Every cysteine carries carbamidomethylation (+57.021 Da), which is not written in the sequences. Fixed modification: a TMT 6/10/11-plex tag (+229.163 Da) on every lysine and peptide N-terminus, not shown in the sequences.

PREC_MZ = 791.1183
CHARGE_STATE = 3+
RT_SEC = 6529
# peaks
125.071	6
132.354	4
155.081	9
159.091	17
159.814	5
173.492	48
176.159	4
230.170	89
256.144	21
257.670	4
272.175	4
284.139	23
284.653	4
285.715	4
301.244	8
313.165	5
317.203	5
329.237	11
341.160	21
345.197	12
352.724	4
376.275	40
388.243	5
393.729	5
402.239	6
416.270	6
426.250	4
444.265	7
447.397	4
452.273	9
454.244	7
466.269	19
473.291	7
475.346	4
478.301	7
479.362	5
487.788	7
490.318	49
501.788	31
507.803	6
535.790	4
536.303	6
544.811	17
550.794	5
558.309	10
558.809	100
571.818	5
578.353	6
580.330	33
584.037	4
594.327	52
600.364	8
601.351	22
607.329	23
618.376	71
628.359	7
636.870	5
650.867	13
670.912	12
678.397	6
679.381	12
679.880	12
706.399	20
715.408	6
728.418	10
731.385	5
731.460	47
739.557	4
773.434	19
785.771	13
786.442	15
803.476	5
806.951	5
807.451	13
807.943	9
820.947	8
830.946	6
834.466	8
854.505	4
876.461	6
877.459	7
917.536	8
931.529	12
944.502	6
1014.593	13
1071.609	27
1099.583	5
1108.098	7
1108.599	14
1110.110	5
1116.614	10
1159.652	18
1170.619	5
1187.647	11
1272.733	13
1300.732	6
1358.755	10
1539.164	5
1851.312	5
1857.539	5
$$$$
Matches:
* RQFAAQANAIGPWIQNK | confident
Modified residues: only the fixed ones
Formula: C102[13C]8H173N29[15N]2O27
Theoretical neutral mass: 2370.3326 Da
Mass error: +0.2 ppm
Share of listed intensity explained: 62%
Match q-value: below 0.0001
From protein: Actinin alpha 2 (ACTN2, A0A8D1QD64)
Residues: 640-656
Measured neutral mass: 2370.333 Da
Order not fixed by the main ion series: R1-Q2, F3-A5
Ion assignments: 558.809 is b8^2 | 230.170 is intact tag | 618.376 is y3 | 594.327 is b9^2 | 490.318 is y2 | 731.460 is y4 | 376.275 is y1 | 501.788 is b7^2 | 1071.609 is y7 | 284.139 is int PW | 601.351 is y3-NH3 | 341.160 is int GPW | 256.144 is int PW-CO | 466.269 is b6^2 | 1159.652 is a9 | 159.091 is Imm-W | 786.442 is b5-NH3 | 1272.733 is a10 | 1014.593 is y6 | 650.867 is b10^2 | 679.880 is b11^2 isotope | 931.529 is b6 | 679.381 is b11^2 | 1187.647 is b9 | 1116.614 is b8 | 155.081 is int GP | 917.536 is y5 | 820.947 is b13^2 | 600.364 is y3-H2O | 454.244 is int IGPW | 473.291 is y2-NH3 | 715.408 is b4-NH3 | 402.239 is b5^2 | 507.803 is y6^2 | 1300.732 is b10 | 1170.619 is b9-NH3 | 1099.583 is b8-NH3 | 393.729 is b5-NH3^2 | 803.476 is b5 | 257.670 is b2^2

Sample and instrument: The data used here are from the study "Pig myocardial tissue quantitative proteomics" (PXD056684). The biological source of the sample is Sus scrofa domesticus. Sample details: strain: Large White; material: myocardial tissue. Peptides were produced with trypsin as the protease. Instrument and fragmentation method: Orbitrap Fusion, HCD.